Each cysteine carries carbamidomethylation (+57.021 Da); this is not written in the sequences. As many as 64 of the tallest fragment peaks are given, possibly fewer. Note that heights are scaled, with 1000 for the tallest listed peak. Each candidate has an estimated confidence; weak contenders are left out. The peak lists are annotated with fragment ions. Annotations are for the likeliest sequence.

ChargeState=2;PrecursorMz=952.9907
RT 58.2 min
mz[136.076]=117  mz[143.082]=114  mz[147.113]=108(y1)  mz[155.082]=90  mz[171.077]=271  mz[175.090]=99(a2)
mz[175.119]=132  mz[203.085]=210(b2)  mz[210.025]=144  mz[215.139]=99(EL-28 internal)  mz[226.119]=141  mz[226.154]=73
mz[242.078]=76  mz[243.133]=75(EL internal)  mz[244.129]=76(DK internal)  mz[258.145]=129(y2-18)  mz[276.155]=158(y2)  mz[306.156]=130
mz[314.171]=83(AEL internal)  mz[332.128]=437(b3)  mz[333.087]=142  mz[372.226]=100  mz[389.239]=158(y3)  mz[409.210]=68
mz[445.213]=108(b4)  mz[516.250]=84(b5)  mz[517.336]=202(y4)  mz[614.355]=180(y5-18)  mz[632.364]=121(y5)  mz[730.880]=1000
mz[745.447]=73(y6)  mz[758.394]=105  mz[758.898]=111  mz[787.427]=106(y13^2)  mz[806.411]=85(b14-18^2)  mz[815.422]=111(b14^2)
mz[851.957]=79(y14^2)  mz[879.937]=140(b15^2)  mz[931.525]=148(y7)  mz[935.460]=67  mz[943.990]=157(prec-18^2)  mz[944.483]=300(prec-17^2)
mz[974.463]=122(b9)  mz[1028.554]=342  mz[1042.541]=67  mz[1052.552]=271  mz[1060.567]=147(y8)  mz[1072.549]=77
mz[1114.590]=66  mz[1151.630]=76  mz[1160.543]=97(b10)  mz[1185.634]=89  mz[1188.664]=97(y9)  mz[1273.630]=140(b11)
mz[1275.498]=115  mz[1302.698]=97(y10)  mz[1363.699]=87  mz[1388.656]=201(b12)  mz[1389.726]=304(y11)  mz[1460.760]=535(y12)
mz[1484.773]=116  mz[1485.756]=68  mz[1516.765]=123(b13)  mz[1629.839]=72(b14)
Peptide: MAELASNKEWLDKIEK [confident]
Modifications: none
Calculated mass: 1903.9713 Da
Share of listed intensity explained: 56%
Bonds covered: 14 of 15
From protein: Spectrin beta chain, non-erythrocytic 1 (SPTBN1, Q01082)
Residues: 1320-1335
Organism: Homo sapiens
Observed mass: 1903.967 Da
Order taken from the database: M1-A2

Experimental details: The sample is from Homo sapiens. Sample conditions: material: lung tissue; clinical group: adjacent non-malignant lung tissue; method: nanoLC-MS/MS, Q Exactive Plus, data-dependent, label-free. The experiment used HCD for fragmentation.